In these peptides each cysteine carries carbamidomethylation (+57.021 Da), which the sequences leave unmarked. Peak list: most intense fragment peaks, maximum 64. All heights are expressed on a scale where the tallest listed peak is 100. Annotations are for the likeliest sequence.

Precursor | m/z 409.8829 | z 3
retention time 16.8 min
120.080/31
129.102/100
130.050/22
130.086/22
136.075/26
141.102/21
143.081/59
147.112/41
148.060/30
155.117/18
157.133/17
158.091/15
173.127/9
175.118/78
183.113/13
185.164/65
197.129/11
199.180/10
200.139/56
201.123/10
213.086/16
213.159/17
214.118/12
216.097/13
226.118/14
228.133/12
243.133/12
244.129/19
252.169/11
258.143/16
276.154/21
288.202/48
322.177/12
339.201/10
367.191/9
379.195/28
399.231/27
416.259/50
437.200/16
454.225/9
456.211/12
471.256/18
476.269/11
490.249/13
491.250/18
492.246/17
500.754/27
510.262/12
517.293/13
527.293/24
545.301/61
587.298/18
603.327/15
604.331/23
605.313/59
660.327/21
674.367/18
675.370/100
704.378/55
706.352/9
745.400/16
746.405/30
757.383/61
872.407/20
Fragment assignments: y1 = 175.118, y2 = 288.202, y3 = 416.259, y4 = 545.301, y5 = 660.327, y6 = 757.383, y6++ = 379.195, y7 = 872.407, y8++ = 500.754, b2 = 228.133, b4 = 471.256, y1-NH3 = 158.091, y3-NH3 = 399.231, y4-H2O = 527.293, y8-NH3++ = 492.246, b3-NH3 = 339.201, b4-NH3 = 454.225, a2 = 200.139
What it could be:
1. NLKDPDEQLR (near certain, 99%)
Molecular formula: C51H86N16O19; Calculated monoisotopic mass: 1226.6255 Da; Explained intensity: 34%; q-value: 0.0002; Source protein: Protein asunder (ints-13, O44500); Residues: 566-575; Organism: Caenorhabditis elegans; Neutral mass: 1226.627 Da; Order taken from the database: N1-L2

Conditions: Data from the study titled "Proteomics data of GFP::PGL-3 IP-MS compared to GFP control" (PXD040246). The sample was taken from Caenorhabditis elegans. Sample conditions: material: embryos; treatment: heat stress (26 °C); extract: GFP-Trap immunoprecipitation. Proteins were subjected to digestion with trypsin. Setup: Orbitrap Exploris 480, HCD.